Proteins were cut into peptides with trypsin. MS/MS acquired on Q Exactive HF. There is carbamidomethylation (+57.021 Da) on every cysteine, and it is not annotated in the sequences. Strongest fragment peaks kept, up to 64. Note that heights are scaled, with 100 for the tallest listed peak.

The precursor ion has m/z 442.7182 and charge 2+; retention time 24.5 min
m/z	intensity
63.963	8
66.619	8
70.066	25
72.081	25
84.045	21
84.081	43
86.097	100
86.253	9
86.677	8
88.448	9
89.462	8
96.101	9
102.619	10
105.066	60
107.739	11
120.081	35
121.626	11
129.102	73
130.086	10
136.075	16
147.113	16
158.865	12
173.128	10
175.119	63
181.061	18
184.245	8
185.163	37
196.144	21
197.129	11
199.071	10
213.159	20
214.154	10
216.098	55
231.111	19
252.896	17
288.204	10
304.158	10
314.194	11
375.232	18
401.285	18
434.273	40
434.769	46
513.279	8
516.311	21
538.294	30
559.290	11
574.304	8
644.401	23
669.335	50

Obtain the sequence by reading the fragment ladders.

With m/z 442.7182 and charge 2+, the precursor has a neutral mass of 883.422 Da.

Stepping through the y ions from the C-terminus, beginning from water plus a proton (19.018):
y1 175.119: +156.101 = R
y2 288.204: +113.085 = L/I
y3 375.232: +87.028 = S
y4 538.294: +163.062 = Y
y5 669.335: +131.041 = M
What is left from the last y ion to MH+: 215.09 = a gap that fits N + T, or Q + S (order open)

That gives [gap 215.09]MYSLR; these steps do not settle the rest. Any L could be I.

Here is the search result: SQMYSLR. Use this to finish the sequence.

215.09 = SQ (calculated 215.091)
Calculated mass 883.422 Da; observed 883.422 Da.

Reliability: confident, 99%
Labelled peaks: Imm-Q-NH3 = 84.045, Imm-L/I = 86.097, Imm-Y = 136.075, y1 = 175.119, b2-NH3 = 199.071, b2 = 216.098, y2 = 288.204, y3 = 375.232, y4 = 538.294, y5 = 669.335